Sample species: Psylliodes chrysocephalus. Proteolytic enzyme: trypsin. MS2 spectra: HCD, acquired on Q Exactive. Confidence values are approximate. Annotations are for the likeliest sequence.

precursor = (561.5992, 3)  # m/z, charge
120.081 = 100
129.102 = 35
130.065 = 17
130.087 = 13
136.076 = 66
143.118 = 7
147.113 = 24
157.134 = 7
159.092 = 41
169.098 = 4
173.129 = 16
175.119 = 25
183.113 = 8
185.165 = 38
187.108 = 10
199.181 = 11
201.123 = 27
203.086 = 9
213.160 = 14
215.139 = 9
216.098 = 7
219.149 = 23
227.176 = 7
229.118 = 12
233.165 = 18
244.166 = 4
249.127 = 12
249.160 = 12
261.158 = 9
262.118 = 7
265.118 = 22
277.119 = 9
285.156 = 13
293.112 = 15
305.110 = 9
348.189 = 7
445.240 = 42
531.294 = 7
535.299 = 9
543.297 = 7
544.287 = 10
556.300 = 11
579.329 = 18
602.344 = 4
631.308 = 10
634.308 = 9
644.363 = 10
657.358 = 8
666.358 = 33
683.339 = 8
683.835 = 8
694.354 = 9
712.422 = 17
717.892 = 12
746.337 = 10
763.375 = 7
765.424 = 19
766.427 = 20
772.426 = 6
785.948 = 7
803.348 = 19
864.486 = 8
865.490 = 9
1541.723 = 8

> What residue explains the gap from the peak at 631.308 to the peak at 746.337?
The match is aspartate (D): gap 115.029, residue mass 115.027.

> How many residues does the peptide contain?
15 amino acid residues.

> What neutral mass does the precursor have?
Multiplying (m/z − 1.00728) by 3 gives a neutral mass of 1681.776 Da.

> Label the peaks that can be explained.
y1 = 147.113; y2 = 261.158; y3 = 348.189; y4 = 445.240; y6 = 631.308; y7 = 746.337; y8 = 803.348; b2 = 213.160; b6 = 694.354; y1-H2O = 129.102; y1-NH3 = 130.087; a2 = 185.165; a6 = 666.358; immonium F = 120.081; immonium Y = 136.076; immonium W = 159.092

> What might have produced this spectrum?
VIGYFNWGDGEPSNK
Match probability: 99%